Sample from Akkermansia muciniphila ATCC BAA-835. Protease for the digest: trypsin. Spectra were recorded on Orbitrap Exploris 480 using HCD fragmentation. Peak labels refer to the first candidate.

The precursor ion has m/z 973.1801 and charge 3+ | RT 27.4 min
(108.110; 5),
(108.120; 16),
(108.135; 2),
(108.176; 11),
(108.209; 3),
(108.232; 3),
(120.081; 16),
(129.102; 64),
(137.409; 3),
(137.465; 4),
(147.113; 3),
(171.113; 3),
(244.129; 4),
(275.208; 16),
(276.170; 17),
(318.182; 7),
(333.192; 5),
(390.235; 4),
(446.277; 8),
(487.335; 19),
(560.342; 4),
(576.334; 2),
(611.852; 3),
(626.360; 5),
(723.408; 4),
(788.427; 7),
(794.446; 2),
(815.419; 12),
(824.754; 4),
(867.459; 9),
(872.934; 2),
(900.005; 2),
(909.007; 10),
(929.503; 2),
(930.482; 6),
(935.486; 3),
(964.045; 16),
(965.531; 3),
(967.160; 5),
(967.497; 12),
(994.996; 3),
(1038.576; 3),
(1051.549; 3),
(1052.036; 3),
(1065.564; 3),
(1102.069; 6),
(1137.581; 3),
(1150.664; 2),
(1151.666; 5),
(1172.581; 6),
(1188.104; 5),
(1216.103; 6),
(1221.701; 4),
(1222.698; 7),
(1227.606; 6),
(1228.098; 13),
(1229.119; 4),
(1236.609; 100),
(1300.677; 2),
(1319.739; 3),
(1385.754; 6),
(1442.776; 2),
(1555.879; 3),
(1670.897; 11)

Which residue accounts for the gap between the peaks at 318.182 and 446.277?
The gap comes to 128.095. The residue that fits is lysine (K), residue mass 128.095.

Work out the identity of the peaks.
immonium F 120.081; y1-H2O 129.102; y1 147.113; b2 171.113; int(FK) 276.170; b3 318.182; int(GFK) 333.192; b4 446.277; y4 487.335; b6-H2O 626.360; y7 788.427; y14++ 815.419; y23+++ 867.459; y15++ 872.934; y25+++ 935.486; p-NH3+++ 967.497; y17++ 994.996; b19++ 1065.564; y19++ 1102.069; y20++ 1137.581; y21++ 1188.104; b22++ 1216.103; y23++ 1300.677

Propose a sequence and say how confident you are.
1. IGFKPTATLMIDQQTVNRDGEDARLK (0.99)